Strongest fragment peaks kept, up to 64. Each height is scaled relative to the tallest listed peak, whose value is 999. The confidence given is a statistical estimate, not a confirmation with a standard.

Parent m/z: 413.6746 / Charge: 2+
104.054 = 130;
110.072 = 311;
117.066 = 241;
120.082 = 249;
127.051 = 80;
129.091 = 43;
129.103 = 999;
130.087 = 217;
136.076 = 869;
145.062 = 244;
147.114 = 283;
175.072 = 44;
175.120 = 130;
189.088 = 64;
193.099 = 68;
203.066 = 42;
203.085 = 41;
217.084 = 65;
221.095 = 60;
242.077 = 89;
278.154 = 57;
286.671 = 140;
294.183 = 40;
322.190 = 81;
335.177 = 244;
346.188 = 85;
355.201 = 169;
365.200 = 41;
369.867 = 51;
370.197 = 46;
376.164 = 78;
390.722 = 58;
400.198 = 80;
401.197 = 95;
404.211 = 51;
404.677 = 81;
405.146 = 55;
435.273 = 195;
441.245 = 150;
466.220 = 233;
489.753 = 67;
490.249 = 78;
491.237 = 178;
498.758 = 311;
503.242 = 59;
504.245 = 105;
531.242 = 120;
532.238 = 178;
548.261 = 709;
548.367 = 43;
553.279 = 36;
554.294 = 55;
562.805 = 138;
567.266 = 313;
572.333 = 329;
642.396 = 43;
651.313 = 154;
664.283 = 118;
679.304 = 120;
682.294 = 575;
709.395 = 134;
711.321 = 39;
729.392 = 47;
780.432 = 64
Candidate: GSDTMGMK
Certainty: fairly confident, 90%
Formula: C31H55N9O13S2
Calculated mass: 825.3361 Da
Mass error: -1.7 ppm
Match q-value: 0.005
Residues whose order the peaks leave open: G1-S2
What each peak is: {"immonium M": 104.054, "a2": 117.066, "b2-H2O": 127.051, "y1-H2O": 129.103, "y1-NH3": 130.087, "b2": 145.062, "y1": 147.114, "b3-H2O": 242.077, "y2": 278.154, "y3": 335.177, "y7-H2O(2+)": 376.164, "p-H2O(2+)": 404.677, "internal-DTMG": 405.146, "y4": 466.220, "y5": 567.266, "y6-H2O": 664.283, "y6": 682.294}
Probably mixed in: LKDTAHHLFR, 3+, precursor 413.23. Ions: y1 175.120, y2 322.190, y3 435.273, y4 572.333, y5 709.395, y6 780.432

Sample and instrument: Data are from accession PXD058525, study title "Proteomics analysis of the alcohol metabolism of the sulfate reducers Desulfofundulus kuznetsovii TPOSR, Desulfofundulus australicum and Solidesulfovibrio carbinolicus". Conditions of this sample: material: cells; genotype: wild type; treatment: electron donor: ethanol; dose: 20 mM; medium: sulfate basal medium with cobalt and vitamin B12; time: mid-exponential phase. Proteins were digested with trypsin. Spectra were acquired by HCD fragmentation; the instrument was Orbitrap Exploris 480.